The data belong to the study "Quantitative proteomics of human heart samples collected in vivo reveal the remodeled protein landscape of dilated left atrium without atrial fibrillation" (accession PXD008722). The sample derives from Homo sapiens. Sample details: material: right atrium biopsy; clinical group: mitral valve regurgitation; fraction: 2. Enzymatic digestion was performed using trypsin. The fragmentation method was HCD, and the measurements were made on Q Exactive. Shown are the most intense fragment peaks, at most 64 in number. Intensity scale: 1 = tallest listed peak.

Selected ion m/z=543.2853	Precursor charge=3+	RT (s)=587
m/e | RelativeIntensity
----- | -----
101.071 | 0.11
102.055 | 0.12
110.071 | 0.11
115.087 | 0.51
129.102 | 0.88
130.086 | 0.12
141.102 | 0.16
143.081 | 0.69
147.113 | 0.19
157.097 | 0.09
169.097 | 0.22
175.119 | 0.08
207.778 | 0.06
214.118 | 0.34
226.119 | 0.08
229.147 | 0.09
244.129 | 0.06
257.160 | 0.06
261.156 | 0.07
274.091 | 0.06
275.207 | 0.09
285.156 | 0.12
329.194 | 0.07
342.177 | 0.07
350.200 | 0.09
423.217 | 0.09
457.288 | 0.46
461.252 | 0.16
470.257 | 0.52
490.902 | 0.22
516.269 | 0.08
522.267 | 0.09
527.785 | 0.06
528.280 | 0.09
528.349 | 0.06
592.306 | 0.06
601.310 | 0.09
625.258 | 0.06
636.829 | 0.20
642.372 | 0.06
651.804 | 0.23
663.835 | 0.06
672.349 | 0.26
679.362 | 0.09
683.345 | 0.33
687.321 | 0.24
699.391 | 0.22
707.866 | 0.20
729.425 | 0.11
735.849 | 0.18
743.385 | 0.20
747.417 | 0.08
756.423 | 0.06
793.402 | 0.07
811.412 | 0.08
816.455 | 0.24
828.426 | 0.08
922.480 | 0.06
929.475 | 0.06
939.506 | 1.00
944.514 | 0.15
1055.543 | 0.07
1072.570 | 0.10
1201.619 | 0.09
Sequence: AAAAAAEQQSSNGPVKK (confidence 0.99)
Mods: none
Formula: C67H114N22O25
Theoretical neutral mass: 1626.8325 Da
Precursor mass error: +0.9 ppm
Backbone bonds with an ion: 12 of 16
Matched peaks: 101.071 immonium Q, 102.055 immonium E, 115.087 a2, 129.102 y1-H2O, 130.086 y1-NH3, 143.081 b2, 147.113 y1, 214.118 b3, 257.160 a4, 275.207 y2, 285.156 b4, 527.785 y10-H2O^2, 528.280 y10-NH3^2, 528.349 y5, 592.306 y11-H2O^2, 601.310 y11^2, 636.829 y12^2, 663.835 y13-NH3^2, 672.349 y13^2, 707.866 y14^2, 729.425 y7, 743.385 y15^2, 816.455 y8, 944.514 y9, 1055.543 y10-NH3, 1072.570 y10, 1201.619 y11